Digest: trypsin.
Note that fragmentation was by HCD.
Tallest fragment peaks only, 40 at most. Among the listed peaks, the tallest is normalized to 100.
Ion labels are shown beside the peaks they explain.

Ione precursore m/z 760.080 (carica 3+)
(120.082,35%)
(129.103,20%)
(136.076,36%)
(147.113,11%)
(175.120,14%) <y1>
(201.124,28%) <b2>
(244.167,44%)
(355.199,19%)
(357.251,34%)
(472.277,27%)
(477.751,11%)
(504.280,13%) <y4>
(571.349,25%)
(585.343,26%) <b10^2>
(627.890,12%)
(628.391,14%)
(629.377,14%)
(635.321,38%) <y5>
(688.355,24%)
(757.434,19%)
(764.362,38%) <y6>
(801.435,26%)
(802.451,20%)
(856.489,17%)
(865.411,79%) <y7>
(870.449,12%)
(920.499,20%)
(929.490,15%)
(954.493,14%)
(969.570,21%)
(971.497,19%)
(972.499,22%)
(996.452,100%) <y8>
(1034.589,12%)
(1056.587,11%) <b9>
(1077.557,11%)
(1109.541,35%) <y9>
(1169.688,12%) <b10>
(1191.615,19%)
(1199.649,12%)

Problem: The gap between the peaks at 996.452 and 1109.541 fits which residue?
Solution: Peak-to-peak difference 113.089; matches leucine or isoleucine (L/I), residue mass 113.084.

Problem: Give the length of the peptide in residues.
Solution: Residues: 19.

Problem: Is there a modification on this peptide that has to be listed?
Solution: The answer is no.

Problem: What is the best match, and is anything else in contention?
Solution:
* VTIKKEDLELIMTEMEISR (confident, 99%)

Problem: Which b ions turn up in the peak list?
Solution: b2, b9 and b10.

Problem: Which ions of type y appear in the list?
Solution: y1, y4, y5, y6, y7, y8 and y9.

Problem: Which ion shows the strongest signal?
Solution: Ion: y8. m/z: 996.452. Corresponds to the last 8 residues (MTEMEISR), charge 1+.

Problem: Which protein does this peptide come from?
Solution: Huntingtin-interacting protein K (HYPK, Q9NX55), residues 80 to 98.